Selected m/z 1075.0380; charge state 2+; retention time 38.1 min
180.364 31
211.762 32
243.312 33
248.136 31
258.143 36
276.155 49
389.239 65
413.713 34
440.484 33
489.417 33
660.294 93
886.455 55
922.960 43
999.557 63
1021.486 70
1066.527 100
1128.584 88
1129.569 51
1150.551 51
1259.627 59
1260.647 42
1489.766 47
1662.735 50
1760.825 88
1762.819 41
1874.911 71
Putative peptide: TREGTDLLLEMEESGVIEK, probability 0.90
Modifications: none; Elemental formula: C90H153N23O35S; Calculated monoisotopic mass: 2148.0620 Da; Precursor error: -0.3 ppm; Intensity explained: 64%; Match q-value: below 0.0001; Protein: ATP synthase subunit beta (atpD1, A0A0D8FYN2); Protein's organism: Ferrimicrobium acidiphilum; Measured neutral mass: 2148.061 Da; Residues whose order the peaks leave open: T1-D6, E12-V16, E18-K19
Assigned peaks:
ion	m/z
y2-H2O	258.143
y2	276.155
y3	389.239
b6	660.294
b8	886.455
b9	999.557
y9	1021.486
precursor-NH3++	1066.527
b10	1128.584
b11	1259.627
y13	1489.766
b16	1760.825
y17-NH3	1874.911

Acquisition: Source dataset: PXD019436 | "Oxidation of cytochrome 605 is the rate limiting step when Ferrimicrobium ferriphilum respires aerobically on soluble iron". Organism(s): Ferrimicrobium acidiphilum DSM 19497. Conditions of this sample: strain: DSM 19497; material: cells. Cleaved with trypsin. Fragment spectra were generated by HCD and measured on Orbitrap Fusion.